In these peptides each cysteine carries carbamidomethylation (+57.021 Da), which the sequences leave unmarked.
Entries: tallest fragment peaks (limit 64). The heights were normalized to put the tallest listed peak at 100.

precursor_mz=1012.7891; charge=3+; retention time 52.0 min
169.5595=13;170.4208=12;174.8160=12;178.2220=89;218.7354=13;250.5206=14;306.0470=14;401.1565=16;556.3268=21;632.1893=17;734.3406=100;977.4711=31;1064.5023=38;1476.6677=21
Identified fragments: 734.34 y8 | 977.47 y11 | 1064.50 y12 | 1476.67 y16
Shortlist:
* EDK(gg)SPSEESAPTTSPESVSGSVPSSGSSGR (prob. 60%)
Measured neutral mass: 3035.345 Da

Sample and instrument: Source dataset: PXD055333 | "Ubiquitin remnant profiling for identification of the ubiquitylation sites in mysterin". Species: Homo sapiens. Sample details: strain: HEK293T; material: cells; genotype: mysterin ATPase mutant (K2426A/K2775A) overexpression; extract: K-ε-GG ubiquitin remnant peptide enrichment. Proteolysis: trypsin. Mass spectrometer Orbitrap Fusion Lumos, fragmentation HCD.